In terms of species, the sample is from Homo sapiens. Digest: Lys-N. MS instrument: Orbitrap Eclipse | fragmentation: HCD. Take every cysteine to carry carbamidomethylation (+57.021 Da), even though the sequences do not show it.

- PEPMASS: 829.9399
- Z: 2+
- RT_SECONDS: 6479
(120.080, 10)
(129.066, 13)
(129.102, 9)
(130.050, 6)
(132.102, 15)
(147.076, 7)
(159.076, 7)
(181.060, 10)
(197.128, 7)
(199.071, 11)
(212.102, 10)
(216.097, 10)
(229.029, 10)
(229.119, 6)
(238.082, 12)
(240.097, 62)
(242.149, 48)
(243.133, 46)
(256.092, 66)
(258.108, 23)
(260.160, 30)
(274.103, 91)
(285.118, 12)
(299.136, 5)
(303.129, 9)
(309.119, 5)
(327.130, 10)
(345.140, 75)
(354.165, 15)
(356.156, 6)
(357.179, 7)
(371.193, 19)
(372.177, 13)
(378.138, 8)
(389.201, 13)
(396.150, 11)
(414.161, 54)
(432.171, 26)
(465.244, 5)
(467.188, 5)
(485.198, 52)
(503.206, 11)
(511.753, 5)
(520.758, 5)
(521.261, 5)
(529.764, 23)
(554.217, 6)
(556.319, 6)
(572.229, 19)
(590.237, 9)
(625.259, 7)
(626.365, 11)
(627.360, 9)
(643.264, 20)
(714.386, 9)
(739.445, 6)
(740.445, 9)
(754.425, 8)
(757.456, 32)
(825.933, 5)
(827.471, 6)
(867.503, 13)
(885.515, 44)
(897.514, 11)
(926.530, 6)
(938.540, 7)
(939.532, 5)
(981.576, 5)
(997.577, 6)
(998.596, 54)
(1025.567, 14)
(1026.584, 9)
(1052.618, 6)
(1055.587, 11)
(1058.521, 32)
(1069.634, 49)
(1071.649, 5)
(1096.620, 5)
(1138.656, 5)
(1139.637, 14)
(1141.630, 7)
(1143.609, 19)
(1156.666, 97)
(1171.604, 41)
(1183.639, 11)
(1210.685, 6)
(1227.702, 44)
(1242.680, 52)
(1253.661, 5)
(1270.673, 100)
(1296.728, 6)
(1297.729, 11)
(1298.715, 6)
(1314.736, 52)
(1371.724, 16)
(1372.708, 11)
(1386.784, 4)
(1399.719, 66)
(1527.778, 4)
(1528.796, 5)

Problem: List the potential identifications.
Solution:
- [Acetyl]-SSGASASALQRLVEQL - almost certain, 99%

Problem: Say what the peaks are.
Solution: 129.066 is internal GA, 130.050 is b1, 132.102 is y1, 159.076 is internal AS, 199.071 is b2-H2O, 216.097 is internal SGA, 229.119 is internal VE, 240.097 is internal EQ-H2O, 242.149 is y2-H2O, 243.133 is y2-NH3, 256.092 is b3-H2O, 258.108 is internal EQ, 260.160 is y2, 274.103 is b3, 303.129 is internal SGAS, 327.130 is b4-H2O, 345.140 is b4, 357.179 is internal VEQ, 371.193 is y3-H2O, 372.177 is y3-NH3, 389.201 is y3, 414.161 is b5-H2O, 432.171 is b5, 485.198 is b6-H2O, 503.206 is b6, 520.758 is b11-H2O(2+), 521.261 is b11-H2O(2+) 13C, 529.764 is b11(2+), 572.229 is b7-H2O, 590.237 is b7, 643.264 is b8-H2O, 739.445 is y6-H2O, 757.456 is y6, 867.503 is y7-H2O, 885.515 is y7, 981.576 is y8-NH3, 998.596 is y8, 1058.521 is b11, 1069.634 is y9, 1138.656 is y10-H2O, 1139.637 is y10-NH3, 1143.609 is a12, 1156.666 is y10, 1171.604 is b12, 1210.685 is y11-NH3, 1227.702 is y11, 1242.680 is a13, 1270.673 is b13, 1296.728 is y12-H2O, 1314.736 is y12, 1371.724 is a14, 1399.719 is b14, 1527.778 is b15

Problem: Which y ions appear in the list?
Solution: y1, y2, y3, y6, y7, y8, y9, y10, y11 and y12.

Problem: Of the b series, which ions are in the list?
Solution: b1, b3, b4, b5, b6, b7, b11, b12, b13, b14 and b15.

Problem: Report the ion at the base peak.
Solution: The peak at m/z 1270.673 is b13: the first 13 residues (SSGASASALQRLV), charge 1+.

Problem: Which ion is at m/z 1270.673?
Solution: Ion b13 is the peak at m/z 1270.673: the first 13 residues (SSGASASALQRLV), charge 1+.